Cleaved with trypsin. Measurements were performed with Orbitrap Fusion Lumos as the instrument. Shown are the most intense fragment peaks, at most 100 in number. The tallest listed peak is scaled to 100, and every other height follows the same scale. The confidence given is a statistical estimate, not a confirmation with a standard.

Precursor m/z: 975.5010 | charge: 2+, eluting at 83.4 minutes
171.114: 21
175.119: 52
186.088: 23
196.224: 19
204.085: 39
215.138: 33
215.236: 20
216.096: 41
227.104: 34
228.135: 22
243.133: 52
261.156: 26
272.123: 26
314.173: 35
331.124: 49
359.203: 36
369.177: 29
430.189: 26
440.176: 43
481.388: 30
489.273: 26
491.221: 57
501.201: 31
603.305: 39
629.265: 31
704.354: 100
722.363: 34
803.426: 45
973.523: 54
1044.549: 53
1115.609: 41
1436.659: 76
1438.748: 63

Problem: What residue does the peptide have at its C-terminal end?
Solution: Lysine, written K.

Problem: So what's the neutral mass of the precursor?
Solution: 1948.987 Da, i.e. (m/z − 1.00728) × 2.

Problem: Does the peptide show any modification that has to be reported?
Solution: None.

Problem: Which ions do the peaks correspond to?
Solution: y2 (261.16), y4 (489.27), y5 (603.31), y6 (704.35), y7 (803.43), y9 (973.52), y10 (1044.55), y11 (1115.61), b2 (186.09), int TND (331.12)

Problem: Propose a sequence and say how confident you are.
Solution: ANNTTYGLAAGIVTNDLNK
How sure: 0.99

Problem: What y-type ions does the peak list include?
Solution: y2, y4, y5, y6, y7, y9, y10 and y11.

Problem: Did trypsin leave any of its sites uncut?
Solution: No site was missed.

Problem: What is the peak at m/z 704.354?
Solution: The ion y6 accounts for m/z 704.354: the last 6 residues (TNDLNK), charge 1+.